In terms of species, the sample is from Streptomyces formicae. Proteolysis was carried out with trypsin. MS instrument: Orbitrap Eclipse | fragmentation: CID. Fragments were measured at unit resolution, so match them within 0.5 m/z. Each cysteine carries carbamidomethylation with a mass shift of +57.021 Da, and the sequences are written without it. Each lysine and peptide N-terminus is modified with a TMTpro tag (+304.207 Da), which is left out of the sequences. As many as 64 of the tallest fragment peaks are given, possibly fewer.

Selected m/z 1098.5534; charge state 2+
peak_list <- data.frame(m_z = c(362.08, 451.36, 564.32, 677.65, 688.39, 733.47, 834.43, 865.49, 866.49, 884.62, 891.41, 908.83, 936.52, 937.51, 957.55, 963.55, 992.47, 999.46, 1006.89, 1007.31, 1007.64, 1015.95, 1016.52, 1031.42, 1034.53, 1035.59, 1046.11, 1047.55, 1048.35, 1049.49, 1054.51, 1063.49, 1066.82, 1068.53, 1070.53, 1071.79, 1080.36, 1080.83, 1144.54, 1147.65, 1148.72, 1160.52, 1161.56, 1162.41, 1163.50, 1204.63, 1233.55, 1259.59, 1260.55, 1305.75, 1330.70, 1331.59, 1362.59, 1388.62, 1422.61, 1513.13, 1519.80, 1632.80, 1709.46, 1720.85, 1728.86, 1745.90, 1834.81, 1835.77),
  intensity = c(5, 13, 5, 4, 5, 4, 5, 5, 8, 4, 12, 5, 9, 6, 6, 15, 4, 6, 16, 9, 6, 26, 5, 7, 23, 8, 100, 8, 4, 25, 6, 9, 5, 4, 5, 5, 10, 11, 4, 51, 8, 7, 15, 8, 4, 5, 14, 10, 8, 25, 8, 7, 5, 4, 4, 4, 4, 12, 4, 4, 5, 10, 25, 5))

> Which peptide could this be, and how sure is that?
VDITTEALGTDQDGNPVF (prob. 0.99)

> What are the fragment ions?
362.08 (y3), 733.47 (b4), 834.43 (b5), 891.41 (y8), 963.55 (b6), 992.47 (y9), 1016.52 (b7-H2O), 1031.42 (y10-H2O), 1034.53 (b7), 1035.59 (b7 M+1), 1049.49 (y10), 1144.54 (y11-H2O), 1147.65 (b8), 1148.72 (b8 M+1), 1204.63 (b9), 1233.55 (y12), 1305.75 (b10), 1362.59 (y13), 1720.85 (b14), 1834.81 (b15), 1835.77 (b15 M+1)

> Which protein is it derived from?
Aconitate hydratase (KY5_6133, A0A291QHG3), residues 576 to 593.

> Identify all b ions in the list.
b4, b5, b6, b7, b8, b9, b10, b14 and b15.

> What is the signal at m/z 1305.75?
m/z: 1305.75 | Ion: b10 | Description: the first 10 residues (VDITTEALGT), charge 1+